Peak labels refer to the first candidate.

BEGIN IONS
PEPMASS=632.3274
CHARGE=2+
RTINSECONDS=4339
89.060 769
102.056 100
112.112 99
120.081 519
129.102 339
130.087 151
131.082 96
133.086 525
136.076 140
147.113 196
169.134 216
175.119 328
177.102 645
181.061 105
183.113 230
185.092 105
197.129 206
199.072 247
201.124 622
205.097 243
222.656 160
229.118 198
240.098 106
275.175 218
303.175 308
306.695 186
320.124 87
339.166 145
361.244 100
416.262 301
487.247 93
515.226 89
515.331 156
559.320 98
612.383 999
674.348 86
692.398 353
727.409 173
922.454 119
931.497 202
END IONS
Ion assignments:
| m/z | ion |
|---|---|
| 147.113 | y(1) |
| 361.244 | y(3) |
| 692.398 | y(6) |
| 922.454 | y(8) |
| 229.118 | b(2) |
| 129.102 | y(1)-H2O |
| 130.087 | y(1)-NH3 |
| 102.056 | a(1) |
| 201.124 | a(2) |
| 120.081 | Imm-F |
Sequence: EVIDDPSFTLK, confident, 99%
Modified residues: none; Formula: C57H90N12O20; Monoisotopic mass: 1262.6394 Da; Precursor error: +0.6 ppm; Backbone bonds with an ion: 5 of 10; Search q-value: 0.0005

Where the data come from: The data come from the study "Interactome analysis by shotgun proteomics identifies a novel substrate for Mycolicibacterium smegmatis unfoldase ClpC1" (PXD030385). Sample from Mycolicibacterium smegmatis MC2 155. Recorded for this sample: strain: MC2155; treatment: anti-FLAG co-immunoprecipitation. The proteins had been digested by trypsin. Instrument for these spectra: Q Exactive.